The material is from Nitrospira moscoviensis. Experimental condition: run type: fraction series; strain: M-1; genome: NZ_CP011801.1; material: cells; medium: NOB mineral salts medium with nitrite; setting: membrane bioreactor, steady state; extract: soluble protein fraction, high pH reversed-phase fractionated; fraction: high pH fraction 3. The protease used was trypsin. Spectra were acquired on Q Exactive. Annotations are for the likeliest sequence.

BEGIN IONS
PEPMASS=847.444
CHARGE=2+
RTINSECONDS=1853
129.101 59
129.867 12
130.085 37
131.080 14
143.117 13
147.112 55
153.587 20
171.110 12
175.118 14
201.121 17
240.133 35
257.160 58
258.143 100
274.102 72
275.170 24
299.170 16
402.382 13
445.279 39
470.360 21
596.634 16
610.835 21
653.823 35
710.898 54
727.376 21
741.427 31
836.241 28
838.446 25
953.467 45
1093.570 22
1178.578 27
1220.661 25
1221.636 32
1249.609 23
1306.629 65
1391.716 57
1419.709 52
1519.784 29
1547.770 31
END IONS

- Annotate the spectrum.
  258.143 [y2-NH3], 274.102 [b3], 1306.629 [b14], 129.101 [y1-H2O], 257.160 [y2-H2O], 1391.716 [a15], 147.112 [y1], 710.898 [y14++], 1419.709 [b15], 953.467 [b9], 445.279 [y4], 130.085 [y1-NH3], 653.823 [b14++], 1547.770 [b16], 741.427 [y8], 1519.784 [a16], 1178.578 [b12], 1220.661 [y12], 838.446 [precursor-H2O++], 275.170 [y2], 1249.609 [b13], 727.376 [b7], 610.835 [y12++], 201.121 [int(LS)], 299.170 [int(GLQ)], 131.080 [a2]

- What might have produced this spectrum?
  SADLSPRPEPAGAGLQK (confident, 99%)

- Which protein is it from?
  Uncharacterized protein (NITMOv2_4308, A0A0K2GII8), residues 10 to 26.

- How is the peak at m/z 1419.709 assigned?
  At m/z 1419.709 the ion is b15, which denotes the first 15 residues (SADLSPRPEPAGAGL), charge 1+.

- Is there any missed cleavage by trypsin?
  Count: 0.